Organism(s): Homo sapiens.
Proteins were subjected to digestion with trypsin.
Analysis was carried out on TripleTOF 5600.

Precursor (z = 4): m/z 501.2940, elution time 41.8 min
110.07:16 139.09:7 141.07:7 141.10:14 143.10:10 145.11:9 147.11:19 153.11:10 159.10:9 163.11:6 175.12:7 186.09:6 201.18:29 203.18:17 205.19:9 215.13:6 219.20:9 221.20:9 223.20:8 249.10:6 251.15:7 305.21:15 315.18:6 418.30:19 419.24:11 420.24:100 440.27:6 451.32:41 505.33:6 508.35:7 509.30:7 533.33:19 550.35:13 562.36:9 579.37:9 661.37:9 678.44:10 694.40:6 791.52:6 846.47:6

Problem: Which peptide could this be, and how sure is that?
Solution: (+304.21)-DLQANVEHLVQK(+304.21)
Certainty: 99%

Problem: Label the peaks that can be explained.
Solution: 451.32 -> y1 +K(+304.21), 579.37 -> y2 +Q, 678.44 -> y3 +V, 791.52 -> y4 +L, 420.24 -> b1 +(+304.21)-D, 533.33 -> b2 +L, 661.37 -> b3 +Q, 846.47 -> b5 +AN, 562.36 -> y2-NH3, 505.33 -> a2, 186.09 -> int. AN, 110.07 -> Imm-H, 305.21 -> intact tag

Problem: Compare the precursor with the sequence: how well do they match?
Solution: Against the calculated m/z of 501.2940, the error is 0.0 ppm.

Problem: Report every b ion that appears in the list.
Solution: b1, b2, b3 and b5.

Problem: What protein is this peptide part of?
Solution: ATP-dependent 6-phosphofructokinase, muscle type (PFKM, P08237), residues 604 to 615.

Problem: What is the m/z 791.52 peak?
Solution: It is y4 at m/z 791.52: the last 4 residues (LVQK), charge 1+.